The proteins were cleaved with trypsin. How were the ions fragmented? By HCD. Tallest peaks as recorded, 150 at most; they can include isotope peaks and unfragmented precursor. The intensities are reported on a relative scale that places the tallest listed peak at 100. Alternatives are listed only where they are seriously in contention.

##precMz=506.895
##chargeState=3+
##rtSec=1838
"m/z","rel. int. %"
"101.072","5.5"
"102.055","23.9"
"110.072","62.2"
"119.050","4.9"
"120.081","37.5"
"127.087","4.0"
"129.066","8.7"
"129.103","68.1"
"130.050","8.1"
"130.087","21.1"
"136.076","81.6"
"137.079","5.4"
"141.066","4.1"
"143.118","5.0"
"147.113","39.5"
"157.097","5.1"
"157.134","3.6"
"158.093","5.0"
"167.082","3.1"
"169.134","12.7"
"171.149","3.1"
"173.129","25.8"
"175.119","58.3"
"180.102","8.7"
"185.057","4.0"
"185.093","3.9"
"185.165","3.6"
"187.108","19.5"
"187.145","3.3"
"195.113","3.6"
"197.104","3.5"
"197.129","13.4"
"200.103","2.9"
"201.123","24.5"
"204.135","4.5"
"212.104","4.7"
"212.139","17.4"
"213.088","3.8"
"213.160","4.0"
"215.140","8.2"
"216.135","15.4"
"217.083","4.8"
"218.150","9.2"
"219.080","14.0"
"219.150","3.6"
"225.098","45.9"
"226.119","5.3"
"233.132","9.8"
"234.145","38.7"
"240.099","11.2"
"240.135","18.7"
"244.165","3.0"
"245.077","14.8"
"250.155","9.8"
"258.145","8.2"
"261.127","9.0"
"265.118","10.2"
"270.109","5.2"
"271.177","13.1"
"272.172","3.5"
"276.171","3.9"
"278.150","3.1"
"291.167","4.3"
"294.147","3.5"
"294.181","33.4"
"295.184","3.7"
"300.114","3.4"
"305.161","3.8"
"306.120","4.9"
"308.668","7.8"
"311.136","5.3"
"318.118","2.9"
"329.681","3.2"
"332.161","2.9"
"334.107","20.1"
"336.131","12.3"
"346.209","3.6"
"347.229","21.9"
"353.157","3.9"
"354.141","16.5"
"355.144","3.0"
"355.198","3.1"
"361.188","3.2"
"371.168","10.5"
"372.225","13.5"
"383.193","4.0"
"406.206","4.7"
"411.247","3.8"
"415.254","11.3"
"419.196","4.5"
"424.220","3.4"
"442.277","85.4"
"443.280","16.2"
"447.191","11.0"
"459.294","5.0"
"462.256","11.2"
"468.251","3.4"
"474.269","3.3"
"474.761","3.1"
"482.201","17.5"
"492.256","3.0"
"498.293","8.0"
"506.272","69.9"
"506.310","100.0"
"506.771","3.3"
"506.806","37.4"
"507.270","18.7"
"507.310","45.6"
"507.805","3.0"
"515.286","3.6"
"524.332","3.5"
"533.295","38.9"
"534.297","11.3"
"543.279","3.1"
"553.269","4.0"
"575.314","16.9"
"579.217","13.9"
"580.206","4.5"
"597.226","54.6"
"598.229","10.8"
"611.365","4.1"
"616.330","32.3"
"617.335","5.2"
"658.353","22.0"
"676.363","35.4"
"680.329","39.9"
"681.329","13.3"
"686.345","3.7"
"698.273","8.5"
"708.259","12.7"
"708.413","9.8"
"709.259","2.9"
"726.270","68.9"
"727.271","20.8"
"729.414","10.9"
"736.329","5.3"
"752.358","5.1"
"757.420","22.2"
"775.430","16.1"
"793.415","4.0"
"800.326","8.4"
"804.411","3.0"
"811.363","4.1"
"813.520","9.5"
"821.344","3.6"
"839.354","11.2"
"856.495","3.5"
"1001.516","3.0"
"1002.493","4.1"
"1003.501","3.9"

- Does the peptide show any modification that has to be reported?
  Yes. Modification list: oxidation on M8.

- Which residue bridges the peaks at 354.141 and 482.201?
  The difference is 128.060, which corresponds to glutamine (Q), residue mass 128.059.

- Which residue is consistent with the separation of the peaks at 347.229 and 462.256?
  That is a gap of 115.027, so it matches aspartate (D) (residue mass 115.027).

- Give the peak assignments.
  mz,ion
101.072,imm Q
102.055,imm E
110.072,imm H
129.103,y1-18
130.087,y1-17
147.113,y1
197.104,a2
216.135,y2-18
225.098,b2
234.145,y2
258.145,y5-18^2
334.107,int. M(+15.99)AD
336.131,b3-18
347.229,y3
354.141,b3
355.144,b3 M+1
447.191,int. LM(+15.99)AD
462.256,y4
482.201,b4
515.286,y5-18
533.295,y5
534.297,y5 M+1
579.217,b5-18
580.206,b5-17
597.226,b5
598.229,b5 M+1
616.330,y6-64
617.335,y6-64 M+1
680.329,y6
681.329,y6 M+1
698.273,a6
708.259,b6-18
709.259,b6-18 M+1
726.270,b6
727.271,b6 M+1
729.414,y7-64
793.415,y7
811.363,a7
821.344,b7-18
839.354,b7

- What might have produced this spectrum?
  HSEQDELM(+15.99)ADISK
Assignment confidence: firm

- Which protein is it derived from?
  Melanoma inhibitory activity protein 2 (MIA2, Q96PC5, Homo sapiens), residues 767 to 779.

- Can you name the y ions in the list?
  y1, y2, y3, y4, y5, y6 and y7.